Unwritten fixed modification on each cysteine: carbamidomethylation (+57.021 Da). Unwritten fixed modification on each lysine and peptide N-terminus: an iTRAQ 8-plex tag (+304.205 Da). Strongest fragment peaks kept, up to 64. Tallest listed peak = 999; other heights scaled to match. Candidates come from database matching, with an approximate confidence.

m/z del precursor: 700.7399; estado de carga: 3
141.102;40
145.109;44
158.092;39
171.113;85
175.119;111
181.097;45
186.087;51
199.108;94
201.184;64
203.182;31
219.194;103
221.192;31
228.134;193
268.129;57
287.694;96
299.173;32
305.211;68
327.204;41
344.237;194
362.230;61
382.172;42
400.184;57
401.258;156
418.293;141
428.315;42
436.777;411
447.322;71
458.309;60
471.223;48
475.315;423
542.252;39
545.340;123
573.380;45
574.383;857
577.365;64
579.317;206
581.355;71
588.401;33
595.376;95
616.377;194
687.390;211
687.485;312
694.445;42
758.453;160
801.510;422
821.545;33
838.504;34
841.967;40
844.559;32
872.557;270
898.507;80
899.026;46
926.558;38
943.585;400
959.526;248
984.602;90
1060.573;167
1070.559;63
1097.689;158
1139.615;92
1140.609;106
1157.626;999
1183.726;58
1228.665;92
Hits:
1) GIVINAAPTSNAAASGLLR 99%
Modified residues: only the fixed ones
Calculated monoisotopic mass: 2099.2006 Da
Mass error: -1.3 ppm
Bond coverage: 13 of 18
Protein match: Peptidase M50 domain-containing protein (PTTT1_LOCUS22573, A0A8J9S6T3)
Protein positions: 29-47
Taxon: Phaeodactylum tricornutum
Observed mass: 2099.198 Da
Matched peaks:
141.102;40 unassigned
145.109;44 unassigned
158.092;39 y(1)-NH3
171.113;85 int. GL
175.119;111 y(1)
181.097;45 int. PT-H2O
186.087;51 int. NA
199.108;94 int. PT
201.184;64 unassigned
203.182;31 unassigned
219.194;103 unassigned
221.192;31 unassigned
228.134;193 int. IN
268.129;57 unassigned
287.694;96 unassigned
299.173;32 int. INA
305.211;68 cleaved tag
327.204;41 int. VIN
344.237;194 unassigned
362.230;61 b(1)
382.172;42 unassigned
400.184;57 int. PTSN
401.258;156 unassigned
418.293;141 unassigned
428.315;42 unassigned
436.777;411 unassigned
447.322;71 a(2)
458.309;60 y(4)
471.223;48 int. PTSNA
475.315;423 b(2)
542.252;39 unassigned
545.340;123 y(5)
573.380;45 unassigned
574.383;857 b(3)
577.365;64 unassigned
579.317;206 y(12)++
581.355;71 unassigned
588.401;33 unassigned
595.376;95 unassigned
616.377;194 y(6)
687.390;211 unassigned
687.485;312 unassigned
694.445;42 unassigned
758.453;160 y(8)
801.510;422 b(5)
821.545;33 unassigned
838.504;34 unassigned
841.967;40 unassigned
844.559;32 a(6)
872.557;270 b(6)
898.507;80 unassigned
899.026;46 unassigned
926.558;38 b(7)-NH3
943.585;400 b(7)
959.526;248 y(10)
984.602;90 unassigned
1060.573;167 y(11)
1070.559;63 unassigned
1097.689;158 unassigned
1139.615;92 y(12)-H2O
1140.609;106 y(12)-NH3
1157.626;999 y(12)
1183.726;58 unassigned
1228.665;92 y(13)

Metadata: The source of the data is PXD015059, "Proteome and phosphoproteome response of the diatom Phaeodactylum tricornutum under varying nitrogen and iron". Sample origin: Phaeodactylum tricornutum. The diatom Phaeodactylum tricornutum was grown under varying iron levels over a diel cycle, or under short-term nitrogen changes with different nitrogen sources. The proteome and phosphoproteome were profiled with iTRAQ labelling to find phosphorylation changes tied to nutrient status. Conditions of this sample: material: cells. The protein sample was treated with trypsin for digestion. The mass spectrometer used for acquisition was LTQ Orbitrap Velos.